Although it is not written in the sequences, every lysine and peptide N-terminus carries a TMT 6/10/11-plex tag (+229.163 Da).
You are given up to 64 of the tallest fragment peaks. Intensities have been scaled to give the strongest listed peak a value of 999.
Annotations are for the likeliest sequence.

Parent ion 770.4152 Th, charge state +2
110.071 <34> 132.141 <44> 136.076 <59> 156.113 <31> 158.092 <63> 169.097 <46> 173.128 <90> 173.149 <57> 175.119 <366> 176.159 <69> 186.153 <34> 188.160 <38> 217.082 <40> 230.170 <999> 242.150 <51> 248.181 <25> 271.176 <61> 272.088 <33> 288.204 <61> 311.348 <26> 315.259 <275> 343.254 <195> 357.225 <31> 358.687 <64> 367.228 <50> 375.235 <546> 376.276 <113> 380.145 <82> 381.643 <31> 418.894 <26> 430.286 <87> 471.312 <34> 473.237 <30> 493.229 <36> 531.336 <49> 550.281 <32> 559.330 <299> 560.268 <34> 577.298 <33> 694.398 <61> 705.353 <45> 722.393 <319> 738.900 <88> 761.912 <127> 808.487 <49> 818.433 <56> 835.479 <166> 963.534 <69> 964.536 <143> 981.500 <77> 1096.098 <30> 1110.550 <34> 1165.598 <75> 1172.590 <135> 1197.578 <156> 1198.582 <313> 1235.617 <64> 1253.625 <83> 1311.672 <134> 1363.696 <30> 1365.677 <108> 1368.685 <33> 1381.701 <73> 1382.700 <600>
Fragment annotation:
136.08 → imm Y
158.09 → y1-NH3
175.12 → y1
217.08 → int. SE
230.17 → intact tag
242.15 → int. LQ
271.18 → y2-NH3
288.20 → y2
315.26 → a1
343.25 → b1
357.23 → y3-H2O
375.24 → y3
380.15 → int. SEY
430.29 → b2
473.24 → y4-NH3
493.23 → int. SEYL
531.34 → a3
559.33 → b3
560.27 → y5-NH3
577.30 → y5
694.40 → a4
705.35 → y6
722.39 → b4
818.43 → y7
835.48 → b5
963.53 → b6
981.50 → y8
1110.55 → y9
1165.60 → b8
1197.58 → y10
Top candidate: ISEYLQSDSIR
Confidence in the match: 99%
Mass error: +1.0 ppm
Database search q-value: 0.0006

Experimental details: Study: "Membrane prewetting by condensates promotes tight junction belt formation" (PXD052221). This one is from Canis lupus familiaris. Experimental condition: strain: MDCK-II. The peptides come from proteins digested with trypsin. Instrument used: Orbitrap Fusion Lumos.